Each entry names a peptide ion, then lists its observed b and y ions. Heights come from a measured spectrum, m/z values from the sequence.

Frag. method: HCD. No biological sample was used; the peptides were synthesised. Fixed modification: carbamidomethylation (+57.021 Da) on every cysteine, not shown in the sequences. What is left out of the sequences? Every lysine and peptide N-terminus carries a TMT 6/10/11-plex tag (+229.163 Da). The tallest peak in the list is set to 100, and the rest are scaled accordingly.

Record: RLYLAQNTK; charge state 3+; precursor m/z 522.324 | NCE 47
974.598=6 (b6), 846.540=10 (b5), 790.462=8 (y5), 775.503=11 (b4), 719.425=7 (y4), 662.419=16 (b3), 591.366=26 (y3), 499.355=8 (b2), 487.803=6 (b6++), 477.323=32 (y2)
423.774=13 (b5++), 388.255=12 (b4++), 386.271=21 (b1), 376.276=100 (y1), 331.713=19 (b3++), 250.181=6 (b2++), 193.639=23 (b1++)

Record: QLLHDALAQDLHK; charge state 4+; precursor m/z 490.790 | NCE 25
724.409=7 (b11++), 688.878=17 (y10++), 667.867=100 (b10++), 620.348=59 (y9++), 610.353=7 (b9++), 584.397=41 (b3), 562.835=28 (y8++), 546.324=17 (b8++), 528.961=7 (b12+++), 527.316=17 (y7++)
513.335=28 (y2), 510.806=21 (b7++), 471.313=14 (b2), 470.774=14 (y6++), 459.588=28 (y10+++), 454.264=31 (b6++), 418.745=38 (b5++), 376.276=31 (y1), 361.232=24 (b4++), 358.229=3 (b1)
313.713=72 (y3++), 257.171=45 (y2++)

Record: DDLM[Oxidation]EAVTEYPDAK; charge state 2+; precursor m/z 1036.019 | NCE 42
1151.615=1 (y8), 1052.546=3 (y7), 951.498=3 (y6), 920.423=3 (b6), 849.386=4 (b5), 822.456=8 (y5), 720.344=3 (b4), 659.393=32 (y4), 573.308=25 (b3), 562.340=4 (y3)
460.224=100 (b2), 447.313=76 (y2), 376.276=25 (y1), 345.197=28 (b1)

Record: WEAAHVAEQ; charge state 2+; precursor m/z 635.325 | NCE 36
923.494=2 (b6), 824.425=14 (b5), 687.366=100 (b4), 616.329=23 (b3), 562.290=3 (b8++), 545.292=9 (b2), 497.769=6 (b7++), 462.250=9 (b6++), 416.250=3 (b1), 412.716=57 (b5++)
276.119=1 (y2), 147.076=7 (y1)

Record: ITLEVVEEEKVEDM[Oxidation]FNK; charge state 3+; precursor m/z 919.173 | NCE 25
1207.132=29 (y16++), 1190.622=6 (b16++), 1156.608=6 (y15++), 1142.651=6 (b8), 1100.066=12 (y14++), 1035.545=12 (y13++), 1028.492=12 (y6), 1013.608=6 (b7), 986.548=100 (b13++), 936.477=12 (y11++)
929.035=24 (b12++), 899.449=12 (y5), 871.955=12 (y10++), 864.513=29 (b11++), 814.979=24 (b10++), 807.434=12 (y9++), 784.422=35 (y4), 742.913=12 (y8++), 686.429=6 (b4), 557.386=6 (b3)
376.276=12 (y1), 343.254=24 (b1)

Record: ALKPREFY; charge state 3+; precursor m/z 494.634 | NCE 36
711.346=18 (y5), 591.348=13 (y7++), 534.806=4 (y6++), 512.855=4 (b5++), 414.291=8 (b2), 386.278=100 (b3++), 329.150=12 (y2), 301.207=15 (b1), 182.081=26 (y1)

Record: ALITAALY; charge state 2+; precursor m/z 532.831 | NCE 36
883.581=5 (b7), 770.497=90 (b6), 699.460=100 (b5), 628.423=46 (b4), 527.375=26 (b3), 414.291=24 (b2), 301.207=8 (b1), 295.165=7 (y2), 182.081=21 (y1)

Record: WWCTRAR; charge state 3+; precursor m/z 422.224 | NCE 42
863.407=2 (b4), 849.415=5 (y6), 762.359=2 (b3), 663.336=7 (y5), 602.329=15 (b2), 510.258=2 (b5++), 503.305=3 (y4), 425.211=26 (y6++), 416.250=68 (b1), 332.171=6 (y5++)
252.156=10 (y4++), 246.156=44 (y2), 201.632=3 (y3++), 175.119=100 (y1)

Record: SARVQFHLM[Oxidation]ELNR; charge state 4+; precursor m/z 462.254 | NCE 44
918.536=10 (b6), 771.467=9 (b5), 678.324=4 (y5), 643.409=5 (b4), 584.843=7 (b8++), 531.289=39 (y4), 528.301=100 (b7++), 459.772=50 (b6++), 402.246=45 (y3), 390.231=4 (b8+++)
388.239=12 (b2), 386.237=74 (b5++), 352.536=6 (b7+++), 322.208=8 (b4++), 317.202=9 (b1), 289.162=17 (y2), 272.674=22 (b3++), 175.119=56 (y1)